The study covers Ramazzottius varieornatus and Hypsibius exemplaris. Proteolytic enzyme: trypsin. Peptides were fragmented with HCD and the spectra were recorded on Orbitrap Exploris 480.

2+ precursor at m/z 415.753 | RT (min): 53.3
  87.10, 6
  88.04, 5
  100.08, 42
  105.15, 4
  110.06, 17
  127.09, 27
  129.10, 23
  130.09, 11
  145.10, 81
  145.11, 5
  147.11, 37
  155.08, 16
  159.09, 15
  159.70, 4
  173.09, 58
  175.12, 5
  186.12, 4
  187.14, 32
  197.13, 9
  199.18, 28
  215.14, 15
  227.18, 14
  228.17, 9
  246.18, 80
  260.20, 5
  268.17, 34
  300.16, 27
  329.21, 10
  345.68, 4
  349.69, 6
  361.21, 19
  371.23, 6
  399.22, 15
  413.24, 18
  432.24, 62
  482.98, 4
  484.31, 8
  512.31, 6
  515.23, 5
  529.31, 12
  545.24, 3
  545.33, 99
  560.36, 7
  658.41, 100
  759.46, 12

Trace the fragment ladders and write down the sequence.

With a charge of 2+, the precursor at m/z 415.753 amounts to 829.491 Da as a neutral molecule.

y series, read from the C-terminus, starting from water plus a proton (19.018):
y1 147.11: +128.09 = K
y2 246.18: +99.07 = V
y3 361.21: +115.03 = D
y4 432.24: +71.03 = A
y5 545.33: +113.09 = L/I
y6 658.41: +113.08 = L/I
y7 759.46: +101.05 = T
Taking the last y ion from MH+ leaves 71.04 = A

With a calculated mass of 829.491 Da, ATLLADVK is the matched peptide. The ladders do not distinguish L from I.

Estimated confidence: 0.99
Peak identities: immonium D = 88.04, y1-H2O = 129.10, y1-NH3 = 130.09, a2 = 145.10, y1 = 147.11, b2-H2O = 155.08, b2 = 173.09, internal-TL-CO = 187.14, internal-TL-H2O = 197.13, internal-LL-CO = 199.18, internal-TL = 215.14, internal-LL = 227.18, y2-H2O = 228.17, y2 = 246.18, b3-H2O = 268.17, internal-LAD = 300.16, y3 = 361.21, y7-H2O 2+ = 371.23, internal-LADV = 399.22, internal-LLAD = 413.24, y4 = 432.24, y5 = 545.33, y6 = 658.41, y7 = 759.46